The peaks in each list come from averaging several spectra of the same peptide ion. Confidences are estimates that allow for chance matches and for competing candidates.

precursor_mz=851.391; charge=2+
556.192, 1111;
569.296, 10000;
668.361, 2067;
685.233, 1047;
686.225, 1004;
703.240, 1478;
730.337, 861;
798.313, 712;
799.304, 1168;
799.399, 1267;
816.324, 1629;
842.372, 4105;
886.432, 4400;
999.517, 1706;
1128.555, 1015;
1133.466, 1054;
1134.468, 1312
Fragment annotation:
m/z 569.296: y5
m/z 668.361: y6 +V
m/z 799.399: y7 +M
m/z 886.432: y8 +S
m/z 999.517: y9 +I
m/z 1128.555: y10 +E
m/z 703.240: b6
m/z 816.324: b7 +I
m/z 1133.466: b10 +SMV
m/z 556.192: b5-18
m/z 685.233: b6-18
m/z 686.225: b6-17
m/z 798.313: b7-18
m/z 799.304: b7-17
m/z 842.372: parent-18(2+)
m/z 1134.468: b10 M+1
First choice: ENNSEEISMVPSHTK
Confidence: fairly high
Modifications: none; Monoisotopic mass: 1700.7676 Da; Share of listed intensity explained: 98%; Backbone bonds with an ion: 6 of 14

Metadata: Origin (species): Zea mays. For these spectra the fragmentation method was CID.